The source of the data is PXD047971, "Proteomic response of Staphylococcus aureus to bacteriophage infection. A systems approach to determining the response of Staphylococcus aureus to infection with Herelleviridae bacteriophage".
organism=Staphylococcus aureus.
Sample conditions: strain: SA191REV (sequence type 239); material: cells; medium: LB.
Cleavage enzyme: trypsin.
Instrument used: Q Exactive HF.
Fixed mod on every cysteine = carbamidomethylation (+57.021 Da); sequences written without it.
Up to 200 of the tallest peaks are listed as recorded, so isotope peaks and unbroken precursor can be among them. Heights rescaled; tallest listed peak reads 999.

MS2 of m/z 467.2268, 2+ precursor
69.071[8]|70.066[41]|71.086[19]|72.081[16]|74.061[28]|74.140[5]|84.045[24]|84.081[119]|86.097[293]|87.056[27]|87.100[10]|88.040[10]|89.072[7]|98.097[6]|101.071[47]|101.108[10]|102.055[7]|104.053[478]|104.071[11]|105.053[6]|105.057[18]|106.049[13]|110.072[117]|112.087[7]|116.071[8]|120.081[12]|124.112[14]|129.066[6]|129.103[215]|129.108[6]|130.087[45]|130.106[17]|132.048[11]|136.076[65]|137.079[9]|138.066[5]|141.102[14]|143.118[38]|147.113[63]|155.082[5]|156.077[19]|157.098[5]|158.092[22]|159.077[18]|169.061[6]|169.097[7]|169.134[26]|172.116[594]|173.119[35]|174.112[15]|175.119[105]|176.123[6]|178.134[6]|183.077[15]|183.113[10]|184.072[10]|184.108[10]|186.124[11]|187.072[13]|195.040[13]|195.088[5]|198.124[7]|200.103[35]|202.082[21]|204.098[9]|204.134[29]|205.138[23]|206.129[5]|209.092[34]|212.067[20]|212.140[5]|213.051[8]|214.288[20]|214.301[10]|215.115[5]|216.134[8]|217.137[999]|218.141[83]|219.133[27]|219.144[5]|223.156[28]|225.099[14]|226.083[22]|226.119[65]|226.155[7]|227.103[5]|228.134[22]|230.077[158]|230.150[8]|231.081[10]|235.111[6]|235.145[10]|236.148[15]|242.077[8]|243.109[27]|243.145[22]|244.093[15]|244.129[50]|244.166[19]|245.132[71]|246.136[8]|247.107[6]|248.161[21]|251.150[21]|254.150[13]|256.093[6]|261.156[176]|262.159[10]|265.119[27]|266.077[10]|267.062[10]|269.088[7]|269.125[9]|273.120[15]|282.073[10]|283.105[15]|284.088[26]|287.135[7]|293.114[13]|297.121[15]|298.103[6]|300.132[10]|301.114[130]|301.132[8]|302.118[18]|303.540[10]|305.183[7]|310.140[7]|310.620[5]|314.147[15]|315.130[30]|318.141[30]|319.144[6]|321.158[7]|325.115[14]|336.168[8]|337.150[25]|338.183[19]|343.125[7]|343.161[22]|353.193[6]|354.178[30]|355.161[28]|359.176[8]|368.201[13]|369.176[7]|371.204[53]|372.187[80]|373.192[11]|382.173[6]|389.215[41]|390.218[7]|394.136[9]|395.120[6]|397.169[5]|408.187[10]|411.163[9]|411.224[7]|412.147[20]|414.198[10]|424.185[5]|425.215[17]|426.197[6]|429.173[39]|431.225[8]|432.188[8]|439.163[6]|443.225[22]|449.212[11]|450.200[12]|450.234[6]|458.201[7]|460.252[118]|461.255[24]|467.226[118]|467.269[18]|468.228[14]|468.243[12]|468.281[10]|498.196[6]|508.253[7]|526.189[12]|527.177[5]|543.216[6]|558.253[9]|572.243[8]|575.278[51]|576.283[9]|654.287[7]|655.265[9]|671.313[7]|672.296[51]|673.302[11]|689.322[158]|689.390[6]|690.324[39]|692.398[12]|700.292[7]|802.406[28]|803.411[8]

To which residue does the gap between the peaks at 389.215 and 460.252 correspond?
The difference is 71.037, which corresponds to alanine (A), residue mass 71.037.

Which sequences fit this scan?
1. MINDAQNK | 99%

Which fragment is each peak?
84.045  Imm-Q-NH3
84.081  Imm-K-NH3
86.097  Imm-L/I
87.056  Imm-N
87.100  Imm-L/I 13C
88.040  Imm-D
101.071  Imm-Q
101.108  Imm-K
104.053  Imm-M
105.057  Imm-M 13C
129.103  y_1-H2O
130.087  y_1-NH3
130.106  y_1-H2O 13C
147.113  y_1
159.077  internal DA-CO
187.072  internal DA
200.103  internal AQ
202.082  internal ND-CO
215.115  internal QN-CO
217.137  a_2
218.141  a_2 13C
219.144  a_2 13C2
228.134  internal IN
230.077  internal ND
231.081  internal ND 13C
243.109  internal QN
243.145  y_2-H2O
244.129  y_2-NH3
245.132  b_2
246.136  b_2 13C
261.156  y_2
262.159  y_2 13C
301.114  internal NDA
302.118  internal NDA 13C
314.147  internal AQN
315.130  internal DAQ
343.161  internal IND
359.176  b_3
371.204  y_3-H2O
372.187  y_3-NH3
373.192  y_3-NH3 13C
389.215  y_3
390.218  y_3 13C
414.198  internal INDA
429.173  internal NDAQ
443.225  y_4-NH3
460.252  y_4
461.255  y_4 13C
467.226  precursor++
558.253  y_5-NH3
575.278  y_5
576.283  y_5 13C
671.313  y_6-H2O
672.296  y_6-NH3
673.302  y_6-NH3 13C
689.322  y_6
690.324  y_6 13C
802.406  y_7
803.411  y_7 13C